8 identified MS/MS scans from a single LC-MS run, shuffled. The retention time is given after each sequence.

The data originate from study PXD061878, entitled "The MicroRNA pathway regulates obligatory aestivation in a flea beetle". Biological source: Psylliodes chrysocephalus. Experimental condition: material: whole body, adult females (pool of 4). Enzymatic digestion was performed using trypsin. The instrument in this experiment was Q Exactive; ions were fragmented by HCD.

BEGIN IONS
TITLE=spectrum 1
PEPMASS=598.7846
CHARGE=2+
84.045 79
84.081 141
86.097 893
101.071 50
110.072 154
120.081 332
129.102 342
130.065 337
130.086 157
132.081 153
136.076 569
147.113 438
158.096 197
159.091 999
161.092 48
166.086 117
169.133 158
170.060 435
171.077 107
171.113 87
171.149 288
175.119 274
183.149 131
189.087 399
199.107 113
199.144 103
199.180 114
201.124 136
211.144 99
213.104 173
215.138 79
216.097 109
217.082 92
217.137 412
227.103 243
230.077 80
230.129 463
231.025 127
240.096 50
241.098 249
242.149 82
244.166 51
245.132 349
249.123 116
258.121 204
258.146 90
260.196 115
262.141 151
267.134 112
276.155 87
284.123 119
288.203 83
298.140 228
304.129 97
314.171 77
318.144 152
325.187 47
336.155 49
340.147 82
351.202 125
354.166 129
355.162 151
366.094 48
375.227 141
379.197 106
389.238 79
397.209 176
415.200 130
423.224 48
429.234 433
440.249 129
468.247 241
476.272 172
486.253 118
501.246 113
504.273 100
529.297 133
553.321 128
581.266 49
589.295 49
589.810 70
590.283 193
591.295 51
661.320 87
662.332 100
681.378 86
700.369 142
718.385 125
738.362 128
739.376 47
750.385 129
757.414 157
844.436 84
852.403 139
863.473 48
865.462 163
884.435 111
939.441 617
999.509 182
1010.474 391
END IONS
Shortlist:
1. WASNFDSLEK (0.99)
Peaks accounted for: Imm-E-18 at 84.045; Imm-K-17 at 84.081; Imm-L/I at 86.097; Imm-F at 120.081; y(1)-18 at 129.102; y(1)-17 at 130.086; y(1) at 147.113; Imm-W at 159.091; a(2) at 230.129; b(2) at 258.121; y(2)-18 at 258.146; y(2) at 276.155; y(3) at 389.238; y(4) at 476.272; y(5) at 591.295; y(6) at 738.362; y(7) at 852.403; y(8) at 939.441; y(9) at 1010.474
Elution time: 36.2 minutes

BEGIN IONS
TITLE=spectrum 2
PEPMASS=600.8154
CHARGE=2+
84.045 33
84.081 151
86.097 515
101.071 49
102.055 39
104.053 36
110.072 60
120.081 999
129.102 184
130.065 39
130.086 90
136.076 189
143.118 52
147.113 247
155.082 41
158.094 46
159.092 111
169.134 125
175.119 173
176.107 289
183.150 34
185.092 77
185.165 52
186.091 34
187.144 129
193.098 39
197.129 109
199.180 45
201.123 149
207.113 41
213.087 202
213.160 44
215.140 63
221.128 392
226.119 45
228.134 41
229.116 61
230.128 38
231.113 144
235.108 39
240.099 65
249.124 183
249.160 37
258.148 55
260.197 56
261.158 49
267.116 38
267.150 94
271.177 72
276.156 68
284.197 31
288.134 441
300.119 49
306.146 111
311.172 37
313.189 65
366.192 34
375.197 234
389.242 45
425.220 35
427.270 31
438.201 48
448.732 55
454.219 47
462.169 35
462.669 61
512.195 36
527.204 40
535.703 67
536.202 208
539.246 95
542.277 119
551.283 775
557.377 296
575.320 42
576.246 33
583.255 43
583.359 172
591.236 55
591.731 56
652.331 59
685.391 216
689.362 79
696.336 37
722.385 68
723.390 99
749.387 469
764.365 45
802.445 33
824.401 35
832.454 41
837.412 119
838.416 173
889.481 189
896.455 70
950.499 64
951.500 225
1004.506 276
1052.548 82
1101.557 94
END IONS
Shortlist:
1. VPDSINWLEK (0.99)
Peaks accounted for: Imm-E-18 at 84.045; Imm-K-17 at 84.081; Imm-L/I at 86.097; Imm-E at 102.055; y(1)-18 at 129.102; y(1)-17 at 130.086; y(1) at 147.113; Imm-W at 159.092; a(2) at 169.134; b(2) at 197.129; y(2)-18 at 258.148; y(2) at 276.156; int(PDS) at 300.119; y(3) at 389.242; y(9)-18^2 at 542.277; y(9)^2 at 551.283; y(4) at 575.320; y(5) at 689.362; y(6) at 802.445; y(7) at 889.481; y(8) at 1004.506; y(9) at 1101.557
Likely co-fragmented peptide: GTFFPLTGM(+15.99)SK, 2+, precursor 601.30. Ions: b(3) at 306.146; y(4) at 438.201; y(5) at 539.246; y(6) at 652.331; y(7) at 749.387; y(8) at 896.455
Elution time: 47.1 minutes

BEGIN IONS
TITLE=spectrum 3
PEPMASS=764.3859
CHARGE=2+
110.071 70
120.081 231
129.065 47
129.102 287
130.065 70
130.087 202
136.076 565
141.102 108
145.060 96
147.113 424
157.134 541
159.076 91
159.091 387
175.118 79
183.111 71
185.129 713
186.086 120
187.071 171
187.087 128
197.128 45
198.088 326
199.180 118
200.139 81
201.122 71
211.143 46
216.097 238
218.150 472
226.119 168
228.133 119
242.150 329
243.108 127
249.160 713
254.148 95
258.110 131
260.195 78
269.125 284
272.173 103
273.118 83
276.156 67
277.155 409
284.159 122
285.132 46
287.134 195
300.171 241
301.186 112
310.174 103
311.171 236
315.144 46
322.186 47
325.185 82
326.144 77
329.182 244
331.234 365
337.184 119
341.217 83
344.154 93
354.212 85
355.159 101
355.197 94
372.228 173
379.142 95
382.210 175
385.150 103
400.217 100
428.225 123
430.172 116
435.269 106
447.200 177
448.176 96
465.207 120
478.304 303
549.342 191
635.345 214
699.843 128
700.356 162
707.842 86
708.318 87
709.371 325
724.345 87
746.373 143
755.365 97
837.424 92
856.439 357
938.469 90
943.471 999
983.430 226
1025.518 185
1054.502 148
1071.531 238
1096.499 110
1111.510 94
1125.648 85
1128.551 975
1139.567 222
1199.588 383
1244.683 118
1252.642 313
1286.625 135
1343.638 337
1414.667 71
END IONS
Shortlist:
1. LAGSAGQSFC(+57.02)AFLAK (0.99)
Peaks accounted for: Imm-F at 120.081; int(AG) at 129.065; y(1)-18 at 129.102; y(1)-17 at 130.087; int(GS) at 145.060; y(1) at 147.113; a(2) at 157.134; int(SA) at 159.076; b(2) at 185.129; int(GQ) at 186.086; int(QS-18) at 198.088; y(2)-18 at 200.139; y(2)-17 at 201.122; int(QS) at 216.097; y(2) at 218.150; b(3) at 242.150; int(GQS) at 273.118; int(AGSA) at 287.134; a(4) at 301.186; b(4)-18 at 311.171; b(4) at 329.182; y(3) at 331.234; int(SAGQ) at 344.154; int(FC(+57.02)A) at 379.142; b(5)-18 at 382.210; b(5) at 400.217; y(4) at 478.304; y(5) at 549.342; y(14)^2 at 707.842; y(6) at 709.371; y(7) at 856.439; y(8) at 943.471; y(9)-17 at 1054.502; y(9) at 1071.531; y(10) at 1128.551; y(11) at 1199.588; y(12) at 1286.625; y(13) at 1343.638; y(14) at 1414.667
Elution time: 49.3 minutes

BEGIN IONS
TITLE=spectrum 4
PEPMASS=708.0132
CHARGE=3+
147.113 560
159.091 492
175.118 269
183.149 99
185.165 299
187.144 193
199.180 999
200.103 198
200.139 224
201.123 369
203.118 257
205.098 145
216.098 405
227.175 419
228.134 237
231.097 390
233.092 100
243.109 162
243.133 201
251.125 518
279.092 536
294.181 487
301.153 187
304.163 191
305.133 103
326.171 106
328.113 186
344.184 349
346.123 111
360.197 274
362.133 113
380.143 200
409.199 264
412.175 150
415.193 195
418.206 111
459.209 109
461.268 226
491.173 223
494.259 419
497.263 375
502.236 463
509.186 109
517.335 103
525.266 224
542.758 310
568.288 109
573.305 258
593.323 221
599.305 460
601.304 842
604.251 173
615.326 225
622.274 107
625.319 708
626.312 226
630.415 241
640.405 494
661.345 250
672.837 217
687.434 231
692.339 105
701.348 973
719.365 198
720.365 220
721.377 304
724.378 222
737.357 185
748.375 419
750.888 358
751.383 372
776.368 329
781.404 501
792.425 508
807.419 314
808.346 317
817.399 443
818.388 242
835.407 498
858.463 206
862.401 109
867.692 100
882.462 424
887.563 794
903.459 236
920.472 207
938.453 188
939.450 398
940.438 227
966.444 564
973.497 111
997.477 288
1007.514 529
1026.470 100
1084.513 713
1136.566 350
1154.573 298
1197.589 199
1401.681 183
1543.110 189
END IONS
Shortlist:
1. YDTELVGFLSDTGVGAHGQR (0.99)
Peaks accounted for: y(1) at 175.118; int(VGA) at 228.134; b(2) at 279.092; int(VGF) at 304.163; int(DTE-18) at 328.113; int(DTE) at 346.123; y(3) at 360.197; b(3)-18 at 362.133; b(3) at 380.143; int(DTEL) at 459.209; b(4)-18 at 491.173; y(4) at 497.263; b(4) at 509.186; y(11)^2 at 542.758; y(5) at 568.288; y(12)^2 at 599.305; b(5)-18 at 604.251; b(5) at 622.274; y(6) at 625.319; y(13)^2 at 672.837; y(14)-18^2 at 692.339; y(14)^2 at 701.348; y(7) at 724.378; y(15)^2 at 750.888; y(15)^2+i at 751.383; y(8) at 781.404; y(16)^2 at 807.419; y(9) at 882.462; y(10) at 997.477; y(11) at 1084.513; y(12) at 1197.589; y(14) at 1401.681
Likely co-fragmented peptide: RSGSNVFSMFSQAQVAEFK, 3+, precursor 707.35. Ions: y(1) at 147.113; y(2) at 294.181; y(4) at 494.259; b(5) at 502.236; y(5) at 593.323; b(6) at 601.304; b(7) at 748.375; y(7) at 792.425; b(8) at 835.407; b(9) at 966.444; y(9) at 1007.514; y(10) at 1154.573
Elution time: 55.9 minutes

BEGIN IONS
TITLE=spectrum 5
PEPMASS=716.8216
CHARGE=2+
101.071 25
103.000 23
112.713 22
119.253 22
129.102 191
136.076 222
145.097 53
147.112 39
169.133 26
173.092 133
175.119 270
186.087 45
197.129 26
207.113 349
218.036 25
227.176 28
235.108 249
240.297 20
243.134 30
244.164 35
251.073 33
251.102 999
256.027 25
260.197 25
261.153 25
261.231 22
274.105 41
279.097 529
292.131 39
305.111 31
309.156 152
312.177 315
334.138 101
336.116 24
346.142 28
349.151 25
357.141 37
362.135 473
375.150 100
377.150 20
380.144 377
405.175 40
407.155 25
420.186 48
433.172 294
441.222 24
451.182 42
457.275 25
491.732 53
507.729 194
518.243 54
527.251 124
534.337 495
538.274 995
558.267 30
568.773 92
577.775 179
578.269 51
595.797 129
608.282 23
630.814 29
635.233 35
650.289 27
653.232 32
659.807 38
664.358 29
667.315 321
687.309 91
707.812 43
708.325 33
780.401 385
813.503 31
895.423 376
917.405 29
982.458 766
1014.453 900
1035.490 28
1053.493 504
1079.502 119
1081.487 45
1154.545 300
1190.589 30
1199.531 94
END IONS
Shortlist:
1. DYTASDLEPEHR (0.99)
Peaks accounted for: Imm-Y at 136.076; int(TA-28) at 145.097; int(TA) at 173.092; y(1) at 175.119; int(LE) at 243.134; a(2) at 251.102; int(ASD) at 274.105; b(2) at 279.097; y(2) at 312.177; b(3)-18 at 362.135; int(TASD) at 375.150; b(3) at 380.144; b(4)-18 at 433.172; y(3) at 441.222; b(4) at 451.182; y(8)^2 at 491.732; y(9)-18^2 at 518.243; y(9)^2 at 527.251; y(4) at 538.274; y(10)-18^2 at 568.773; y(10)^2 at 577.775; b(6)-18 at 635.233; y(5)-17 at 650.289; y(5) at 667.315; precursor-18^2 at 707.812; y(6) at 780.401; y(7) at 895.423; y(8) at 982.458; y(9)-18 at 1035.490; y(9) at 1053.493; y(10) at 1154.545
Elution time: 22.7 minutes

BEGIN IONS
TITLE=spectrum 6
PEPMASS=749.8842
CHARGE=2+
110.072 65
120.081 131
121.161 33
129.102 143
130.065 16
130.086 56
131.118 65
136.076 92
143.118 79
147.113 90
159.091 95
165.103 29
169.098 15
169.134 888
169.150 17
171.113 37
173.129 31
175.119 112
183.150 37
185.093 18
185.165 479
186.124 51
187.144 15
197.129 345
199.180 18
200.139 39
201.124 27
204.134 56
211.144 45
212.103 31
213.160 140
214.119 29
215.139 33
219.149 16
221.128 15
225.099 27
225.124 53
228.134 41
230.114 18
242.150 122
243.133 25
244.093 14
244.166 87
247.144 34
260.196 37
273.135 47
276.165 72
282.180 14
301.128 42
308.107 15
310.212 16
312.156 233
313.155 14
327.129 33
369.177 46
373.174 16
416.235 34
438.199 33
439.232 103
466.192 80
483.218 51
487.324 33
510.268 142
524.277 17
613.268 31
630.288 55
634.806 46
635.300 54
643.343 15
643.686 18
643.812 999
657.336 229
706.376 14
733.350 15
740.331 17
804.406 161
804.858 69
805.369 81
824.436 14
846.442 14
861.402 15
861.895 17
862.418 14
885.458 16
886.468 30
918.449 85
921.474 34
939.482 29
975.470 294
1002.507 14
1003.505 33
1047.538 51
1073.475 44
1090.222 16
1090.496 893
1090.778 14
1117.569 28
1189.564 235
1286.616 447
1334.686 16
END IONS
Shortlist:
1. VIPVDGNFFAYTR (0.90)
Peaks accounted for: Imm-F at 120.081; Imm-Y at 136.076; int(PV-28) at 169.134; y(1) at 175.119; int(IP-28) at 183.150; a(2) at 185.165; int(PV) at 197.129; int(IP) at 211.144; b(2) at 213.160; y(2) at 276.165; b(3) at 310.212; int(PVD) at 312.156; int(PVDG) at 369.177; y(3) at 439.232; int(PVDGN) at 483.218; y(4) at 510.268; int(PVDGNF) at 630.288; y(11)-18^2 at 634.806; y(11)-17^2 at 635.300; y(11)^2 at 643.812; y(5) at 657.336; y(6) at 804.406; b(8)-18 at 824.436; y(7) at 918.449; y(8) at 975.470; y(9)-17 at 1073.475; y(9) at 1090.496; y(10) at 1189.564; y(11) at 1286.616
Elution time: 61.2 minutes

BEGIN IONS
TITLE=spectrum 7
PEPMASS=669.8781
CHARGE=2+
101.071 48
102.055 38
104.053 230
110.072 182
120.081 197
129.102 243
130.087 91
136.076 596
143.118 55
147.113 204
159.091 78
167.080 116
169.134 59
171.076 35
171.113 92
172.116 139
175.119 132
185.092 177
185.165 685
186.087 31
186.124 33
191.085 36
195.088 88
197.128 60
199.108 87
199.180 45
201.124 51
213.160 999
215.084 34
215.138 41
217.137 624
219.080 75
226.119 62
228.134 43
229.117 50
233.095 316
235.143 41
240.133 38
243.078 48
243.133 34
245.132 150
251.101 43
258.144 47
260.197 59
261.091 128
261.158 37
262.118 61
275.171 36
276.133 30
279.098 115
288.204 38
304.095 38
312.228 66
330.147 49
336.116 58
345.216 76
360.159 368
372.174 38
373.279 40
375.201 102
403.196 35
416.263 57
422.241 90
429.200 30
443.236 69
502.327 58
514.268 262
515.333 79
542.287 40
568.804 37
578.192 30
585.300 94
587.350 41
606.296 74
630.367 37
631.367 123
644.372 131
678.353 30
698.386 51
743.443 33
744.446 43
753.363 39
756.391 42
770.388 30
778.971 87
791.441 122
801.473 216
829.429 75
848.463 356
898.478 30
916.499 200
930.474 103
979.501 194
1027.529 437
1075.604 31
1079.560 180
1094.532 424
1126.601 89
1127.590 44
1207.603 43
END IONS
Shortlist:
1. VIVPTMLYFQK (0.99)
Peaks accounted for: Imm-Q at 101.071; Imm-M at 104.053; Imm-F at 120.081; y(1)-18 at 129.102; y(1)-17 at 130.087; Imm-Y at 136.076; y(1) at 147.113; a(2) at 185.165; b(2) at 213.160; y(2)-17 at 258.144; y(2) at 275.171; b(3) at 312.228; int(PTM) at 330.147; y(3) at 422.241; int(PTML) at 443.236; y(8)^2 at 514.268; y(4) at 585.300; int(PTMLY) at 606.296; y(5) at 698.386; int(PTMLYF) at 753.363; y(6) at 829.429; y(7) at 930.474; y(8) at 1027.529; y(9) at 1126.601
Elution time: 62.9 minutes

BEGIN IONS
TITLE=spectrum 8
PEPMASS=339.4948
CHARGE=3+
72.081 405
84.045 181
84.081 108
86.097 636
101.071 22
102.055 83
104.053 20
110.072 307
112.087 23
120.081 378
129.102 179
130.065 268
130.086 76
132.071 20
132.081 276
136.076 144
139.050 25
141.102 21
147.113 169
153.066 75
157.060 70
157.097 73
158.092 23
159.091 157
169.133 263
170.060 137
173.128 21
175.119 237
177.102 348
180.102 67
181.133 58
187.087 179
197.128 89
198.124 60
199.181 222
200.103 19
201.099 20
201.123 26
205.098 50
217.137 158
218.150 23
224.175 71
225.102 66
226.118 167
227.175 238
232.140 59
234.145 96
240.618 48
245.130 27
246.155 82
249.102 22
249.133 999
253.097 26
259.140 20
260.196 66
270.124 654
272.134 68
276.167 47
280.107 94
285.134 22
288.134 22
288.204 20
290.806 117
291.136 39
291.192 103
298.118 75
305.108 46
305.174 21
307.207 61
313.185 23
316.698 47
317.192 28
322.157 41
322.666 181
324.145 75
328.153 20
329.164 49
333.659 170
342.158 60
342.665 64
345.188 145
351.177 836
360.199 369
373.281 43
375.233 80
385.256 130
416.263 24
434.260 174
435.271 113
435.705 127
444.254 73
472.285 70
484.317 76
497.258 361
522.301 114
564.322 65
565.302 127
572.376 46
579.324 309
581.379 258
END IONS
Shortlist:
1. EWGFHNAR (0.99)
Peaks accounted for: Imm-E-18 at 84.045; a(1) at 102.055; Imm-H at 110.072; Imm-R-17 at 112.087; Imm-F at 120.081; y(1)-17 at 158.092; Imm-W at 159.091; y(1) at 175.119; y(4)-17^2 at 240.618; y(2) at 246.155; y(4)^2 at 249.133; a(2) at 288.134; b(2)-18 at 298.118; y(5)^2 at 322.666; int(GFH) at 342.158; y(6)-17^2 at 342.665; y(6)^2 at 351.177; y(3) at 360.199; y(7)-17^2 at 435.705; y(4) at 497.258
Elution time: 19.8 minutes